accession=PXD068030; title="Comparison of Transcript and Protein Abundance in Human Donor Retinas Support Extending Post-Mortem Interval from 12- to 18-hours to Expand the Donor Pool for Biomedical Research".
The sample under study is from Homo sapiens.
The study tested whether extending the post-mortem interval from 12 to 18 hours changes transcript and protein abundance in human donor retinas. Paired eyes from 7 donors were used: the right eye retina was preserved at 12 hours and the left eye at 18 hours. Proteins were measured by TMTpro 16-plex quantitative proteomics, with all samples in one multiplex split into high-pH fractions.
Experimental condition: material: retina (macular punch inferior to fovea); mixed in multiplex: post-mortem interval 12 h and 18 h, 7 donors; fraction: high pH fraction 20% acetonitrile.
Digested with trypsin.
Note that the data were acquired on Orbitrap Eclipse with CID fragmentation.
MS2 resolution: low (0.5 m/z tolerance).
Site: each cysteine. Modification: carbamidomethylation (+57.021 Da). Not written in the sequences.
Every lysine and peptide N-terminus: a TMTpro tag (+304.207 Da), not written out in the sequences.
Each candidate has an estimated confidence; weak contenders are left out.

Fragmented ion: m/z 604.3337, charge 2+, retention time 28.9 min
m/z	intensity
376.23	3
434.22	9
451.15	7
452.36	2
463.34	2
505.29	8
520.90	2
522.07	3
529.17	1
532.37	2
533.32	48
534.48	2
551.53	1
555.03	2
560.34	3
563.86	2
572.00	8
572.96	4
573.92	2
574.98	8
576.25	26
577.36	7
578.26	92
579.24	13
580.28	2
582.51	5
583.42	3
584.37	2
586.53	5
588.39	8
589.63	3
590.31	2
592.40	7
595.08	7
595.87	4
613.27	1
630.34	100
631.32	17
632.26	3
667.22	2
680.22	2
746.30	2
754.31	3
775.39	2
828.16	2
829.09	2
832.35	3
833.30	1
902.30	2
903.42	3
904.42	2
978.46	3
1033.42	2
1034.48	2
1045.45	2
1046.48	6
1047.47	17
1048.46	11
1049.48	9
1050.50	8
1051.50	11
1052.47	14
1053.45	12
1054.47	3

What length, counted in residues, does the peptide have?
A total of 9 residues.

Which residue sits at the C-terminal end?
The residue is arginine (R).

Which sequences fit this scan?
ASDPASSLR
Estimated confidence: 0.99

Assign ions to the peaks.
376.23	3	b1
434.22	9	unassigned
451.15	7	unassigned
452.36	2	unassigned
463.34	2	unassigned
505.29	8	unassigned
520.90	2	unassigned
522.07	3	unassigned
529.17	1	unassigned
532.37	2	unassigned
533.32	48	y5
534.48	2	y5 M+1
551.53	1	unassigned
555.03	2	unassigned
560.34	3	b3-18
563.86	2	unassigned
572.00	8	unassigned
572.96	4	unassigned
573.92	2	unassigned
574.98	8	unassigned
576.25	26	unassigned
577.36	7	unassigned
578.26	92	b3
579.24	13	b3 M+1
580.28	2	unassigned
582.51	5	unassigned
583.42	3	unassigned
584.37	2	unassigned
586.53	5	unassigned
588.39	8	unassigned
589.63	3	unassigned
590.31	2	unassigned
592.40	7	unassigned
595.08	7	unassigned
595.87	4	unassigned
613.27	1	unassigned
630.34	100	y6
631.32	17	y6 M+1
632.26	3	unassigned
667.22	2	unassigned
680.22	2	unassigned
746.30	2	unassigned
754.31	3	unassigned
775.39	2	unassigned
828.16	2	unassigned
829.09	2	unassigned
832.35	3	y8
833.30	1	unassigned
902.30	2	unassigned
903.42	3	unassigned
904.42	2	unassigned
978.46	3	unassigned
1033.42	2	b8
1034.48	2	unassigned
1045.45	2	unassigned
1046.48	6	unassigned
1047.47	17	unassigned
1048.46	11	unassigned
1049.48	9	unassigned
1050.50	8	unassigned
1051.50	11	unassigned
1052.47	14	unassigned
1053.45	12	unassigned
1054.47	3	unassigned